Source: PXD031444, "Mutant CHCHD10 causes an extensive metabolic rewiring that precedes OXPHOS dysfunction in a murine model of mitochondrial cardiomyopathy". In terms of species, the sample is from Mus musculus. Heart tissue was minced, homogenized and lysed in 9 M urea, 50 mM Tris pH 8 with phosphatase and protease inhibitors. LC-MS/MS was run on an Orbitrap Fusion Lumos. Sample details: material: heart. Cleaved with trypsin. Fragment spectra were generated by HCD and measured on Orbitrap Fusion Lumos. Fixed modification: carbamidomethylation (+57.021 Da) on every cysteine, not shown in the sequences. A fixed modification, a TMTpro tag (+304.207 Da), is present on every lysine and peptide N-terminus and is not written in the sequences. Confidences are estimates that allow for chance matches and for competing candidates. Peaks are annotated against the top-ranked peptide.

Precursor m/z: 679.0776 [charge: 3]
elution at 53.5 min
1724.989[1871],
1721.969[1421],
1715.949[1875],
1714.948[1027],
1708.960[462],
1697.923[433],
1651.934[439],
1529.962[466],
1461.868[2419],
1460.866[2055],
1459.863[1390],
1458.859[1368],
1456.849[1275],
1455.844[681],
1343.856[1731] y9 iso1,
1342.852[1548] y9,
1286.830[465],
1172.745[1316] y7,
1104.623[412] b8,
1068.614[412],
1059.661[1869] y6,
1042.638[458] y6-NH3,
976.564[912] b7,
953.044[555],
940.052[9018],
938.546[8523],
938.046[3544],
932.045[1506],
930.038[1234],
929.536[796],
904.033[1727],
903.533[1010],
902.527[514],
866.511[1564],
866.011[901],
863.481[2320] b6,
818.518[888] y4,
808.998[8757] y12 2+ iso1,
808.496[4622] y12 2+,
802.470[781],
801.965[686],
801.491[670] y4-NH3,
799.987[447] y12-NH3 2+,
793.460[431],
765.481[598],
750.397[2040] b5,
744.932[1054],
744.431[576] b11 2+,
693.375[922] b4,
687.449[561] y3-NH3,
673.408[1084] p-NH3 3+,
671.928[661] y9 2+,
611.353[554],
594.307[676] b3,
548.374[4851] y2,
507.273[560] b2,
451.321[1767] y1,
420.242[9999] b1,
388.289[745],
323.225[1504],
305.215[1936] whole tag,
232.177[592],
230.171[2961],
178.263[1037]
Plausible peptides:
1. N[Deamidated]SSVGLIQLNRPK [0.99]
Calculated monoisotopic mass: 2034.2083 Da
Observed mass: 2034.211 Da
Order not shown by the fragments: N10-R11